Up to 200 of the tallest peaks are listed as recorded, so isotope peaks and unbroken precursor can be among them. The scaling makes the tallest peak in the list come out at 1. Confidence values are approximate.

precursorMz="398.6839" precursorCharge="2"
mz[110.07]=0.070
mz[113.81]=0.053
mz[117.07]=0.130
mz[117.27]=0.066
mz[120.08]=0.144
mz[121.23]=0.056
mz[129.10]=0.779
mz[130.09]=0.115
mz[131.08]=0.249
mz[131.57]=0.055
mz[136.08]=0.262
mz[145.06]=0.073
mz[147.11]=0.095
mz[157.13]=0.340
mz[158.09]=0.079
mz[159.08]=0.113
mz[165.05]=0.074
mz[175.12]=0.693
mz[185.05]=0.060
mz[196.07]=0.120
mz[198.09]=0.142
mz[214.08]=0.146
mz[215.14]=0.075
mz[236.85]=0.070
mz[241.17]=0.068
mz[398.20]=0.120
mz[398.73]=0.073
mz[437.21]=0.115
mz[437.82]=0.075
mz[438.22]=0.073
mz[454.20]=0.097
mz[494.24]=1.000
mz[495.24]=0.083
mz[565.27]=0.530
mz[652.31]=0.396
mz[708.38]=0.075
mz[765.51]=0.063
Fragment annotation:
* 175.12 = y1
* 437.21 = y3
* 494.24 = y4
* 565.27 = y5
* 652.31 = y6
* 145.06 = b2
* 158.09 = y1-NH3
* 214.08 = b3-H2O
* 117.07 = a2
* 131.08 = internal-SA-CO
* 159.08 = internal-SA
* 120.08 = imm. F
* 495.24 = y4 M+1
Best match: GSSAGFDR, 99%
Formula: C32H49N11O13
Monoisotopic mass: 795.3511 Da
Precursor mass error: +2.7 ppm
Cleavages seen: 5 of 7
Species: Homo sapiens
Observed mass: 795.353 Da
Stretches of unproven order: G1-S2, F6-D7

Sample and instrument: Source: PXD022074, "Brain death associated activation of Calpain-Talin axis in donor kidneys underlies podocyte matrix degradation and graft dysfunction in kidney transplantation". The material is from Homo sapiens. Experimental condition: run type: fraction series; material: kidney cortex biopsy, pooled; fraction: gel slice 18. Protease: trypsin. The peptides were measured on Q Exactive HF.